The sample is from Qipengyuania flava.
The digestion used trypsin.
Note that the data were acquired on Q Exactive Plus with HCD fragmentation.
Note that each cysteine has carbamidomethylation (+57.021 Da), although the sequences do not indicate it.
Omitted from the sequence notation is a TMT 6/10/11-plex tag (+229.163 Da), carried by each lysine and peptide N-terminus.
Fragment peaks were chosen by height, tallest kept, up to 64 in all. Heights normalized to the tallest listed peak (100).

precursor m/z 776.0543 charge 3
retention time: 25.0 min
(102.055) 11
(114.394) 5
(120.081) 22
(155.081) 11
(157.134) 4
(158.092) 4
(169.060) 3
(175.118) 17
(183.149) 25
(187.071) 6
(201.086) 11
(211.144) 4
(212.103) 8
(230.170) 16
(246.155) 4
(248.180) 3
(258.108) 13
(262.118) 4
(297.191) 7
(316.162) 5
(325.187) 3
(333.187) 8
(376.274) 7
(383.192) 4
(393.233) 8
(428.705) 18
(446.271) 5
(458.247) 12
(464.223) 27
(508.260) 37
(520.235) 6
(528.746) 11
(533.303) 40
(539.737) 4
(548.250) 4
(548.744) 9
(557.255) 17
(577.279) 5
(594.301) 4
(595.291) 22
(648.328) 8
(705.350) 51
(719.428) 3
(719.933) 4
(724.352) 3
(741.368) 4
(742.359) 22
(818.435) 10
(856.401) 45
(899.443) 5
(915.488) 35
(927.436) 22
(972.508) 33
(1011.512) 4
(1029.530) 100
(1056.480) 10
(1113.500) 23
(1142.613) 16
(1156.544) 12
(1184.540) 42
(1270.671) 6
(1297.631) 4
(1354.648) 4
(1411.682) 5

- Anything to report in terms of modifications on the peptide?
  Yes. To be listed: deamidation on N2.

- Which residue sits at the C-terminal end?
  R = arginine.

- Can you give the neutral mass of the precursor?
  Applying (m/z − 1.00728) × 3 yields 2325.141 Da.

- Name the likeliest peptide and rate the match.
  YN(+0.98)SFNAEGAIGGPIGDSISAR [confident]

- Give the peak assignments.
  {"imm(E)": 102.055, "imm(F)": 120.081, "internal GP": 155.081, "y1-NH3": 158.092, "internal EG-H2O": 169.060, "y1": 175.118, "internal PI-CO": 183.149, "internal EG": 187.071, "internal AE": 201.086, "internal PI": 211.144, "internal GGP": 212.103, "intact tag": 230.170, "y2": 246.155, "internal AEG": 258.108, "internal FN": 262.118, "y3-NH3": 316.162, "internal IGGP": 325.187, "y3": 333.187, "internal PIGD": 383.192, "b1": 393.233, "y4": 446.271, "y9²⁺": 458.247, "b2": 508.260, "y5": 533.303, "b3-H2O": 577.279, "b3": 595.291, "y6": 648.328, "y7": 705.350, "b4-H2O": 724.352, "b4": 742.359, "y8": 818.435, "b5": 856.401, "a6": 899.443, "y9": 915.488, "b6": 927.436, "y10": 972.508, "y11-H2O": 1011.512, "y11": 1029.530, "b7": 1056.480, "b8": 1113.500, "y12": 1142.613, "a9": 1156.544, "b9": 1184.540, "y14": 1270.671, "b10": 1297.631, "b11": 1354.648}

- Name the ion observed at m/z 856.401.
  That peak, m/z 856.401, is b5: the first 5 residues (YNSFN), charge 1+.

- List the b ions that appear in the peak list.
  b1, b2, b3, b4, b5, b6, b7, b8, b9, b10 and b11.

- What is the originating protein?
  TonB-dependent receptor (D0Y83_08550, A0A5P6NBD3), residues 184 to 204.

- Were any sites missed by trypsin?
  None present.